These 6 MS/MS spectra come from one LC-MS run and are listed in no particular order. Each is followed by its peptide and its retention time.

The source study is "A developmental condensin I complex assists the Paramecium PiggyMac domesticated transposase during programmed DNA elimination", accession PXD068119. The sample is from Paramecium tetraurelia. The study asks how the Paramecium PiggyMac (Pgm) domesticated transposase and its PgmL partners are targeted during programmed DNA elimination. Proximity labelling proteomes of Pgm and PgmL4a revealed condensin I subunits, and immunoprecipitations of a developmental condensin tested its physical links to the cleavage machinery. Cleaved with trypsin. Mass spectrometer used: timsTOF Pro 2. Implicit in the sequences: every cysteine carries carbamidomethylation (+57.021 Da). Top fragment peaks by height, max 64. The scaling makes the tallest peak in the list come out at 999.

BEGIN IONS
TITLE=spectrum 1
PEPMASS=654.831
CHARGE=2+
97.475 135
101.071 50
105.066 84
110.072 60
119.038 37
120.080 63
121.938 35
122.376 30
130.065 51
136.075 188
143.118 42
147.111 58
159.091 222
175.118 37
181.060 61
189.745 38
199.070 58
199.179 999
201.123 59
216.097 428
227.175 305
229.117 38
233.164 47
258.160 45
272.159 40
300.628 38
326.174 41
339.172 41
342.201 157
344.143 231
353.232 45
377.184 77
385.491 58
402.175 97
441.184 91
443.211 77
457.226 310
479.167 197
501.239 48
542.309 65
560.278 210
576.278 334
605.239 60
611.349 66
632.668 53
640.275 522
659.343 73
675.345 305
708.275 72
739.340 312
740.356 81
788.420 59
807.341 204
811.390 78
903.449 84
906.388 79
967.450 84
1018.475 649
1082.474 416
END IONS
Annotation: 147.11 is y1 +K | 441.18 is y3 +M(ox)M(ox) | 640.28 is y5 +AQ | 739.34 is y6 +V | 967.45 is y8 +DL | 1082.47 is y9 +D | 227.18 is b2 +LI | 342.20 is b3 +D | 457.23 is b4 +D | 377.18 is y3-CH4SO | 576.28 is y5-CH4SO | 675.35 is y6-CH4SO | 903.45 is y8-CH4SO | 1018.48 is y9-CH4SO | 199.18 is a2 | 344.14 is internal-IDD | 443.21 is internal-DDLV | 101.07 is Imm-Q
Sequence: LIDDLVAQM(ox)M(ox)K
Confidence in the match: 99%
Next best: none in contention
Elution time: 45.8 minutes

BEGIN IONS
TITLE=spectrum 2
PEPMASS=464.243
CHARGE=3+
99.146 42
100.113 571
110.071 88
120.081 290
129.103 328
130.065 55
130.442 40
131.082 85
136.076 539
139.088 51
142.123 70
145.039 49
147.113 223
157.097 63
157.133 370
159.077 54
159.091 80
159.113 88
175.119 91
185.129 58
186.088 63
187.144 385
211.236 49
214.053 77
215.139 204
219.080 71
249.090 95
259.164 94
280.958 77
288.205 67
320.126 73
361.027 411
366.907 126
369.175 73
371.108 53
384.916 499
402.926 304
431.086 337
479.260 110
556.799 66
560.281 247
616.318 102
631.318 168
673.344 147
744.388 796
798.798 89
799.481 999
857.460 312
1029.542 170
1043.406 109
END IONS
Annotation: 147.11 is y1 +K | 479.26 is y5 | 616.32 is y6 +H | 673.34 is y7 +G | 744.39 is y8 +A | 857.46 is y9 +L | 1029.54 is y11 +AT | 215.14 is b2 +IT | 129.10 is y1-H2O | 187.14 is a2 | 320.13 is internal-TM(ox)A | 110.07 is Imm-H | 120.08 is Imm-F
Sequence: ITM(ox)ATLAGHGFGAK
Confidence in the match: 99%
Next best: none in contention
Elution time: 29.6 minutes

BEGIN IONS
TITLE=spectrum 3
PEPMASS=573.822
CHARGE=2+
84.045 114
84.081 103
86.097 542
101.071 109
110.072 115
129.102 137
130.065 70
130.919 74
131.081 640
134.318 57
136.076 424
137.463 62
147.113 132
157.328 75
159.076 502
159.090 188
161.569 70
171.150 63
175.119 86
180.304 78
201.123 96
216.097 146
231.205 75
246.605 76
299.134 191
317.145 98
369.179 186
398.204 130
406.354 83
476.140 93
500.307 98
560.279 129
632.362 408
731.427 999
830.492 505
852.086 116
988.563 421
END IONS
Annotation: 147.11 is y1 +K | 632.36 is y6 | 731.43 is y7 +V | 830.49 is y8 +V | 988.56 is y10 +GT | 159.08 is b2 +SA | 216.10 is b3 +G | 317.15 is b4 +T | 129.10 is y1-H2O | 299.13 is b4-H2O | 398.20 is b5-H2O | 131.08 is a2 | 201.12 is internal-TV | 84.05 is Imm-E-H2O | 84.08 is Imm-K-NH3 | 86.10 is Imm-L/I
Sequence: SAGTVVATEAIK
Confidence in the match: 99%
Next best: none in contention
Elution time: 30.5 minutes

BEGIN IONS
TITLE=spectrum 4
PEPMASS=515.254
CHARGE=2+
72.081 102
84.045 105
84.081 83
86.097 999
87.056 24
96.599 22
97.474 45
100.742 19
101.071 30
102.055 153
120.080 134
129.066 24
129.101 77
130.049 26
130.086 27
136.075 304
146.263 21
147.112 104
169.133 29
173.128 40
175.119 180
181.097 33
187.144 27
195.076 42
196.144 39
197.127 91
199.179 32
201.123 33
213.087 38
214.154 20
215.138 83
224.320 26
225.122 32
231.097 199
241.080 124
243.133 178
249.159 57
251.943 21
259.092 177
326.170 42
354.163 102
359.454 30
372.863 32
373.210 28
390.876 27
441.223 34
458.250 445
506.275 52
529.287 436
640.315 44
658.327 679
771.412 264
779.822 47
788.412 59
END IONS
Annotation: 175.12 is y1 +R | 458.25 is y3 +PW | 529.29 is y4 +A | 658.33 is y5 +E | 771.41 is y6 +I | 259.09 is b2 +EE | 441.22 is y3-NH3 | 640.32 is y5-H2O | 241.08 is b2-H2O | 354.16 is b3-H2O | 102.06 is a1 | 231.10 is a2 | 215.14 is internal-EI-CO | 225.12 is internal-EI-H2O | 243.13 is internal-EI | 84.05 is Imm-E-H2O | 86.10 is Imm-L/I
Sequence: EEIEAPWR
Confidence in the match: 99%
Next best: none in contention
Elution time: 45.5 minutes

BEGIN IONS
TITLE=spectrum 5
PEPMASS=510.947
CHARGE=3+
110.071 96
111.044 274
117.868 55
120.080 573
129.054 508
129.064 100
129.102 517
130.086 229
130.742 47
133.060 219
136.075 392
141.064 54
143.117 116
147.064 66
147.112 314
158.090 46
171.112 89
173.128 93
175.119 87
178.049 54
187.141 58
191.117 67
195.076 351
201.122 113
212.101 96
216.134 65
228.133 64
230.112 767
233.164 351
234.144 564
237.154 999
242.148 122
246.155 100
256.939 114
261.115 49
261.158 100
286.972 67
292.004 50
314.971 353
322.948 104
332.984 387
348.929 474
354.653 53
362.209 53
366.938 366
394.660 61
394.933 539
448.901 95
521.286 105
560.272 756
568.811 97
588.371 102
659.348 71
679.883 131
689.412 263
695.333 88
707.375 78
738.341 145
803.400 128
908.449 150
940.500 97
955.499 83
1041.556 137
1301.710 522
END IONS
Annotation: 147.11 is y1 +K | 234.14 is y2 +S | 588.37 is y5 +QLI | 689.41 is y6 +T | 1041.56 is y9 +TNH | 521.29 is y9 2+ | 1301.71 is y11 +FL | 230.11 is b2 +TQ | 129.10 is y1-H2O | 130.09 is y1-NH3 | 216.13 is y2-H2O | 212.10 is b2-H2O | 110.07 is Imm-H | 120.08 is Imm-F
Sequence: TQFLTNHTQLISK
Confidence in the match: 99%
Next best: none in contention
Elution time: 36.9 minutes

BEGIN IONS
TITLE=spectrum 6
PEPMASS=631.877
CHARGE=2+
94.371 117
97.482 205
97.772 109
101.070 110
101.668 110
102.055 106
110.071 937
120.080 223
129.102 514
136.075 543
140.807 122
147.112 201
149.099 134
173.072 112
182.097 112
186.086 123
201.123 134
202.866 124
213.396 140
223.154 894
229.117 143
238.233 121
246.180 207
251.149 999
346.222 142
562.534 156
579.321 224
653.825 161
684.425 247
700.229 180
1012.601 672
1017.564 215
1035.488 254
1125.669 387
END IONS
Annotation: 147.11 is y1 +K | 246.18 is y2 +V | 684.43 is y6 | 1012.60 is y9 +LTN | 1125.67 is y10 +L | 251.15 is b2 +HL | 579.32 is b5 +LTN | 1017.56 is b9 | 129.10 is y1-H2O | 346.22 is b3-H2O | 223.15 is a2 | 201.12 is internal-VE-CO | 229.12 is internal-VE | 102.06 is Imm-E | 110.07 is Imm-H
Sequence: HLLTNPIVEVK
Confidence in the match: 99%
Next best: none in contention
Elution time: 44.0 minutes